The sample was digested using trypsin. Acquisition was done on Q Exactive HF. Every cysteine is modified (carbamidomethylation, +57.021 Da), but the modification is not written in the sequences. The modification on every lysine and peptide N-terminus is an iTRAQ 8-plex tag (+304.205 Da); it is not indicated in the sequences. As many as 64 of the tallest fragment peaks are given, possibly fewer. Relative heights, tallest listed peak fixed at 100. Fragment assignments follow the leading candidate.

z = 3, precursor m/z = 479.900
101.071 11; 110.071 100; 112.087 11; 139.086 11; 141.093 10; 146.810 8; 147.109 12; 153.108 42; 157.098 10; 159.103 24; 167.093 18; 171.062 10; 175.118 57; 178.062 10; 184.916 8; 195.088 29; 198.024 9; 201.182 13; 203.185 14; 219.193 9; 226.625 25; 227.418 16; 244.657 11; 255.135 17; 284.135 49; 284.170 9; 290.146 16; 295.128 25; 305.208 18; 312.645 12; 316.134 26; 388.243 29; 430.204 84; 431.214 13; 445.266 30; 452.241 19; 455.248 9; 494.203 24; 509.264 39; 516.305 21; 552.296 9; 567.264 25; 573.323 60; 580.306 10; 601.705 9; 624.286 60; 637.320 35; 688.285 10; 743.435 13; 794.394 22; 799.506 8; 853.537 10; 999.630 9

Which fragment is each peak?
* 175.118 = y1 +R
* 290.146 = y2 +D
* 494.203 = y4 +GM(+15.99)
* 316.134 = y5(2+) +H
* 688.285 = y6 +G
* 452.241 = b1 +M(+15.99)
* 509.264 = b2 +G
* 580.306 = b3 +A
* 637.320 = b4 +G
* 430.204 = y4-CH4SO
* 567.264 = y5-CH4SO
* 284.135 = y5-CH4SO(2+)
* 624.286 = y6-CH4SO
* 794.394 = y8-CH4SO
* 516.305 = b3-CH4SO
* 743.435 = b6-CH4SO
* 110.071 = H immonium
* 112.087 = R-NH3 immonium

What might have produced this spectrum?
M(+15.99)GAGLGHGM(+15.99)DR (firm, 99%)